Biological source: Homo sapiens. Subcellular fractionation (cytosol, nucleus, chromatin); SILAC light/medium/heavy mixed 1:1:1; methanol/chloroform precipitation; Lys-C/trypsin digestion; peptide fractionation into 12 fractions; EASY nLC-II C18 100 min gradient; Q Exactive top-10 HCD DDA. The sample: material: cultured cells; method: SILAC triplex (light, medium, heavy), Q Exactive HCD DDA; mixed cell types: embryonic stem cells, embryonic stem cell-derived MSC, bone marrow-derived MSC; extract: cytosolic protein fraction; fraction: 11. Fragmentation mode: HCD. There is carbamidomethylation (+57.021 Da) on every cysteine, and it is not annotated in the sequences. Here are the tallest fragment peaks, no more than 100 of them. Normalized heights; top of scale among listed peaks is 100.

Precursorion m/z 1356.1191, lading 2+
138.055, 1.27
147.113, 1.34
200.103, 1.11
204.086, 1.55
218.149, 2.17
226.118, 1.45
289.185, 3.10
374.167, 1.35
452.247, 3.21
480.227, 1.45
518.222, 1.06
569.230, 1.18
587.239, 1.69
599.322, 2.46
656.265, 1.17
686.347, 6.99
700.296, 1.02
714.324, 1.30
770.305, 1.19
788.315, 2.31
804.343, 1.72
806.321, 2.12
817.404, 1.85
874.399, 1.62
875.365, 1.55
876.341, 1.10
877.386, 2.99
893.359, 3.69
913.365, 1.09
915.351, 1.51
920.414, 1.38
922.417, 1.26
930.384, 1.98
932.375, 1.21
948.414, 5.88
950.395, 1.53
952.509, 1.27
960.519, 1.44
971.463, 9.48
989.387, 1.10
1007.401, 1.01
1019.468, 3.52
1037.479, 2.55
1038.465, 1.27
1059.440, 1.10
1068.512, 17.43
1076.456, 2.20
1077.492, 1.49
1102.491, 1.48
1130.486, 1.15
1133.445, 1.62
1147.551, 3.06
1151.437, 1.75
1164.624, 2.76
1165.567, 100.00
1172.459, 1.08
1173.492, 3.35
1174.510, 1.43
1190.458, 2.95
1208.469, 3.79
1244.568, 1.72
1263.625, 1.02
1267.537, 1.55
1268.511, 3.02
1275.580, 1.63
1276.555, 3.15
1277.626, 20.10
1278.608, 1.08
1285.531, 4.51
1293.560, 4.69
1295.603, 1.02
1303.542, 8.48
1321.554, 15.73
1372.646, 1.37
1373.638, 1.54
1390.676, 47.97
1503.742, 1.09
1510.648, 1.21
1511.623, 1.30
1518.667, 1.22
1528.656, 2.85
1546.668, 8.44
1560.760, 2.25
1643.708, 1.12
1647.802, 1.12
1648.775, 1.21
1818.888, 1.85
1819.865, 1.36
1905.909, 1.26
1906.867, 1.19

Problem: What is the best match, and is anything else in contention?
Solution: SSAQGSSSNSGGGSGIPQPPPGMSFYAAK
Posterior probability: 99%
Other possibilities: none in contention

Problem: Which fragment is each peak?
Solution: 1165.567 is y11, 1390.676 is y13, 1068.512 is y10, 1321.554 is b16, 971.463 is y9, 1303.542 is b16-H2O, 1546.668 is b18, 686.347 is y6, 1293.560 is a16, 1208.469 is b15, 893.359 is b10, 452.247 is y4, 289.185 is y3, 1147.551 is y11-H2O, 1190.458 is b15-H2O, 1528.656 is b18-H2O, 599.322 is y5, 788.315 is b9-H2O, 1560.760 is y15, 218.149 is y2, 806.321 is b9, 1818.888 is y19, 817.404 is y7, 1151.437 is b14, 587.239 is b7-H2O, 1133.445 is b14-H2O, 874.399 is y8, 875.365 is b10-H2O, 1373.638 is y13-NH3, 950.395 is b11, 480.227 is internal PPPGM, 226.118 is internal PQ, 1372.646 is y13-H2O, 374.167 is b4, 147.113 is y1, 1905.909 is y20, 1518.667 is a18, 932.375 is b11-H2O, 1647.802 is y16, 1643.708 is b19, 200.103 is internal AQ, 989.387 is b12-H2O, 876.341 is b10-NH3, 1503.742 is y14, 518.222 is b6, 1007.401 is b12

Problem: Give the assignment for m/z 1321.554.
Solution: The peak at m/z 1321.554 comes from b16, that is, the first 16 residues (SSAQGSSSNSGGGSGI), charge 1+.

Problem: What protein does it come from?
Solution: Proteasome adapter and scaffold protein ECM29 (ECPAS, Q5VYK3), residues 199 to 227.